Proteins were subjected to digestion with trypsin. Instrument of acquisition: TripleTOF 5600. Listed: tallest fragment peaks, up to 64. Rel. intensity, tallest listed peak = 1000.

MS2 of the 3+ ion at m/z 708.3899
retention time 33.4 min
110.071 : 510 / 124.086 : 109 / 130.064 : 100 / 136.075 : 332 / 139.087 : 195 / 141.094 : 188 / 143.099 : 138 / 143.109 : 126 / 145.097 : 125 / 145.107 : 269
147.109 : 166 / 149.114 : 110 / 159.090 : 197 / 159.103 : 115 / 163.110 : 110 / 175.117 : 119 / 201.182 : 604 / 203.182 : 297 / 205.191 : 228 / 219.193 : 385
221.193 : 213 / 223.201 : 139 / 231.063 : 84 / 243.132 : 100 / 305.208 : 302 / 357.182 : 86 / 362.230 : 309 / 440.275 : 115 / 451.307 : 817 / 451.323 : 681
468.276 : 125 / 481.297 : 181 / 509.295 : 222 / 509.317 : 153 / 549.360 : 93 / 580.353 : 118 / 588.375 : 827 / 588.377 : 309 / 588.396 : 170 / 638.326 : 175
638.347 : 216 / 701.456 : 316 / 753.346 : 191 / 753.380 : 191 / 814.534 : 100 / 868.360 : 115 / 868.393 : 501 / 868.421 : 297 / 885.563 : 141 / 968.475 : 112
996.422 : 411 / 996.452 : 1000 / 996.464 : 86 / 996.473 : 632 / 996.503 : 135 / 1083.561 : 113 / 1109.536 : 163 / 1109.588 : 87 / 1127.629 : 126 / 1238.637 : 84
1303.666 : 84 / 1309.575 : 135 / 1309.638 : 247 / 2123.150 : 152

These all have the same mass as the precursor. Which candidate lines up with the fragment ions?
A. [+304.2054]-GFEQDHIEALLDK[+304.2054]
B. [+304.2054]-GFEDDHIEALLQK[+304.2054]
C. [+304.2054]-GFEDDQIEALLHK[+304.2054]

C fits best. Matched fragment ions of the b and y series: 4 for A, 6 for B and 12 for C.

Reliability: confident, 99%
Matched peaks: 996.45 -> b6; 451.32 -> y1; 110.07 -> immonium H; 868.39 -> b5; 701.46 -> y3; 362.23 -> b1; 588.38 -> y2; 1309.64 -> b9; 509.30 -> b2; 638.35 -> b3; 753.38 -> b4; 481.30 -> a2; 1109.54 -> b7; 2123.15 -> parent; 885.56 -> y5; 814.53 -> y4